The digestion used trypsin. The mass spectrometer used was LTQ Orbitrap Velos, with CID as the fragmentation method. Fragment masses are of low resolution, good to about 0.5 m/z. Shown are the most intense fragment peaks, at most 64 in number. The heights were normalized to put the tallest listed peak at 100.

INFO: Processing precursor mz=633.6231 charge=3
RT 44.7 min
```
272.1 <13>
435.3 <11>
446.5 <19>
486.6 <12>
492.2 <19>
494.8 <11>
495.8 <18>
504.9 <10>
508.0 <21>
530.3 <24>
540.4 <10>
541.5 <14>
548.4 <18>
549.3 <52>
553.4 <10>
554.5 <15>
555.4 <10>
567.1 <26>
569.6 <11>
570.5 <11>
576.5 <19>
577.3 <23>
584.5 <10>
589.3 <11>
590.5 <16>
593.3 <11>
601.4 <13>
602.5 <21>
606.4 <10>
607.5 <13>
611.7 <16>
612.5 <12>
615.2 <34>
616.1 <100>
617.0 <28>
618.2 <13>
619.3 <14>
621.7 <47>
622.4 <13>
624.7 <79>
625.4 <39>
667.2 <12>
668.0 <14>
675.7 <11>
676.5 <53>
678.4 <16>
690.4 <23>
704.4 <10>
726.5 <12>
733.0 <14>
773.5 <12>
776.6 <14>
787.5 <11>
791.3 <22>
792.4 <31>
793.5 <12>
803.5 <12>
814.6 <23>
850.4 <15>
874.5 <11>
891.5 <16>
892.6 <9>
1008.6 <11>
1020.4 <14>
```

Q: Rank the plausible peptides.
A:
#1 EAEAM[Oxidation]PYTVVNEGGYPR [0.99]

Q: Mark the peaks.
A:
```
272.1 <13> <y2>
435.3 <11> <y3>
446.5 <19> <y8^2 or b8-H2O^2>
486.6 <12> <unassigned>
492.2 <19> <y4>
494.8 <11> <unassigned>
495.8 <18> <y9^2 or b9-H2O^2>
504.9 <10> <b9^2>
508.0 <21> <unassigned>
530.3 <24> <unassigned>
540.4 <10> <unassigned>
541.5 <14> <unassigned>
548.4 <18> <unassigned>
549.3 <52> <y5>
553.4 <10> <unassigned>
554.5 <15> <b10^2>
555.4 <10> <unassigned>
567.1 <26> <unassigned>
569.6 <11> <unassigned>
570.5 <11> <unassigned>
576.5 <19> <unassigned>
577.3 <23> <unassigned>
584.5 <10> <unassigned>
589.3 <11> <unassigned>
590.5 <16> <unassigned>
593.3 <11> <unassigned>
601.4 <13> <unassigned>
602.5 <21> <unassigned>
606.4 <10> <unassigned>
607.5 <13> <unassigned>
611.7 <16> <unassigned>
612.5 <12> <unassigned>
615.2 <34> <unassigned>
616.1 <100> <unassigned>
617.0 <28> <unassigned>
618.2 <13> <unassigned>
619.3 <14> <unassigned>
621.7 <47> <unassigned>
622.4 <13> <unassigned>
624.7 <79> <unassigned>
625.4 <39> <unassigned>
667.2 <12> <unassigned>
668.0 <14> <unassigned>
675.7 <11> <unassigned>
676.5 <53> <y12^2>
678.4 <16> <y6>
690.4 <23> <unassigned>
704.4 <10> <b13^2>
726.5 <12> <unassigned>
733.0 <14> <b14^2>
773.5 <12> <unassigned>
776.6 <14> <unassigned>
787.5 <11> <unassigned>
791.3 <22> <unassigned>
792.4 <31> <y7>
793.5 <12> <y7 iso1>
803.5 <12> <unassigned>
814.6 <23> <b15^2>
850.4 <15> <unassigned>
874.5 <11> <unassigned>
891.5 <16> <y8>
892.6 <9> <y8 iso1>
1008.6 <11> <unassigned>
1020.4 <14> <unassigned>
```

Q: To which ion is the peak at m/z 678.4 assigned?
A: m/z 678.4, ion y6, the last 6 residues (EGGYPR), charge 1+.

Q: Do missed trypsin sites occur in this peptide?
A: No site was missed.

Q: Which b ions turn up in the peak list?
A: b9, b10, b13, b14 and b15.